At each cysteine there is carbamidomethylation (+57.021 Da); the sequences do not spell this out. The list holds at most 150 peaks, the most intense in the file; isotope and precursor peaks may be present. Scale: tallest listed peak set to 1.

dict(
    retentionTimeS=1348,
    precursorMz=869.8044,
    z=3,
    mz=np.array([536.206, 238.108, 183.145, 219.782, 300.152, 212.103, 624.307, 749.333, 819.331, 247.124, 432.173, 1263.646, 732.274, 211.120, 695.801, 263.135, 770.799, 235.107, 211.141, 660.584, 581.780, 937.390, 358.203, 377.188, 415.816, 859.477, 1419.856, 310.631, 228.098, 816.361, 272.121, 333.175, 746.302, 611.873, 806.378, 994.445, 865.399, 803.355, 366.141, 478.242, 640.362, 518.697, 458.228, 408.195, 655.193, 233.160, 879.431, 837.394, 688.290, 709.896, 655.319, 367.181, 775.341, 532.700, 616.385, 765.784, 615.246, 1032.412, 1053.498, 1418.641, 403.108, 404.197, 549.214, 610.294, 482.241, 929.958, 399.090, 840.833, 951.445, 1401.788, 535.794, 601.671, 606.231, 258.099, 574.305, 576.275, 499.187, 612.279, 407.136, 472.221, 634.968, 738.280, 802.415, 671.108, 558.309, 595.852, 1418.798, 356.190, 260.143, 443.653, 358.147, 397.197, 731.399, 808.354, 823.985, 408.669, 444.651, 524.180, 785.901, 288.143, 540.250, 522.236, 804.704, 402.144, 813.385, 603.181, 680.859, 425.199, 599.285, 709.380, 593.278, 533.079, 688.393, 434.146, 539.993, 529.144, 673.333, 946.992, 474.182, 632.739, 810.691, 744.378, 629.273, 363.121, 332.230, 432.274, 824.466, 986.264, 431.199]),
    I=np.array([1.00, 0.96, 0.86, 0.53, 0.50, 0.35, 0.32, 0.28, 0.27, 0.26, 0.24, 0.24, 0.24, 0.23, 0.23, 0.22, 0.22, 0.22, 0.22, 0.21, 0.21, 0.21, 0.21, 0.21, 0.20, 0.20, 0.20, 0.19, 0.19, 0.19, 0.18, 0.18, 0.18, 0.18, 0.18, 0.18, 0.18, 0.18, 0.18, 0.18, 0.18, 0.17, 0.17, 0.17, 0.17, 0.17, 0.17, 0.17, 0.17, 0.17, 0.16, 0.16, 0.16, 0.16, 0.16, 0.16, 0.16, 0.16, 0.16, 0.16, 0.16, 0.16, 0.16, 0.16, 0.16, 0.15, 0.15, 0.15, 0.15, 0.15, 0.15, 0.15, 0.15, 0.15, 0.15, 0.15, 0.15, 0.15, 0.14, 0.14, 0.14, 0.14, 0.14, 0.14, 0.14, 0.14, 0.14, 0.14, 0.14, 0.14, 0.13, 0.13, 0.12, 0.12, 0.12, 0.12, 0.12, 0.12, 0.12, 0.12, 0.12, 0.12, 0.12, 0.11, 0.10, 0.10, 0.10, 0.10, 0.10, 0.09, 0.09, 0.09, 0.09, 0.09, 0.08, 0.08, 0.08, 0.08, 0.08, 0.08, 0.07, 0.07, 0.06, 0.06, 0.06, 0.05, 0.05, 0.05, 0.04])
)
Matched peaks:
432.27,y4
616.39,y6 +AI
731.40,y7 +D
1418.80,y13
709.90,y13^2
823.99,y15^2 +DI
859.48,y16^2 +A
358.20,b3 +FLP
558.31,b5 +IS
1401.79,y13-NH3
929.96,b18-H2O^2
233.16,a2
Peptide: FLPISSSSAADIPVHIQIDAITALK
Conf.: 90%
PTMs: none; Molecular formula: C119H195N29O36; Monoisotopic mass: 2606.4320 Da; Mass error: -15.6 ppm; Intensity explained: 8%; Cleavages seen: 8 of 24

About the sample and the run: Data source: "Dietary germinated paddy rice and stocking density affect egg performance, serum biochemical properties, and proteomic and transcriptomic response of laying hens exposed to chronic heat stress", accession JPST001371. The sample under study is from Gallus gallus. Experimental condition: strain: Hy-line Brown; material: serum; heat stress: chronic cyclic 27-35 °C; method: nanoLC-MS/MS Q-TOF positive mode. The proteins were cleaved with trypsin.